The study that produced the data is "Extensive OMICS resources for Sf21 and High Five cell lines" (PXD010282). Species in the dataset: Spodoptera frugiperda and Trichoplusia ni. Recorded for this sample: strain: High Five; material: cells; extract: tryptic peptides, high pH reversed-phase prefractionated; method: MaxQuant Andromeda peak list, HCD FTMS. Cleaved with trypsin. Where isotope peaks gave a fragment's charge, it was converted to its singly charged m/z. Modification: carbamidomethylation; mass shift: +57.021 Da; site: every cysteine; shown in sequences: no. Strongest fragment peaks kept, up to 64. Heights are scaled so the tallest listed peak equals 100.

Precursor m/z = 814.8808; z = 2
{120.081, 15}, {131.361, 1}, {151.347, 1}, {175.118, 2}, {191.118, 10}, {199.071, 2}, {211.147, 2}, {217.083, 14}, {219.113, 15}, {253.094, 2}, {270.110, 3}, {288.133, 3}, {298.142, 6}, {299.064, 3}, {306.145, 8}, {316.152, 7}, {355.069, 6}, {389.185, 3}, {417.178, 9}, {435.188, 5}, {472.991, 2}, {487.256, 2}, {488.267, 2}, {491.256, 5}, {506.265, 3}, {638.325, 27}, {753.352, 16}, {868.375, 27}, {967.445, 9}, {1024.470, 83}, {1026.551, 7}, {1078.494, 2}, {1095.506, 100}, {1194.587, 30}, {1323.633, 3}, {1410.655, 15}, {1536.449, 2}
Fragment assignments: 175.12 y1 +R | 491.26 y5 | 638.33 y6 +F | 753.35 y7 +D | 868.38 y8 +D | 967.45 y9 +V | 1024.47 y10 +G | 1095.51 y11 +A | 1194.59 y12 +V | 1323.63 y13 +E | 1410.66 y14 +S | 219.11 b2 +FA | 306.15 b3 +S | 435.19 b4 +E | 1078.49 y11-17 | 288.13 b3-18 | 417.18 b4-18 | 191.12 a2 | 199.07 internal SE-18 | 217.08 internal SE | 298.14 internal SEV-18 | 316.15 internal SEV | 120.08 immonium F
Proposed peptide: FASEVAGVDDFGTTGR (confidence 99%)
PTMs: none | Precursor error: -0.5 ppm | Share of listed intensity explained: 91% | Bond coverage: 11 of 15 | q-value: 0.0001 | Measured neutral mass: 1627.747 Da | Order not fixed by the main ion series: F1-A2, G12-G15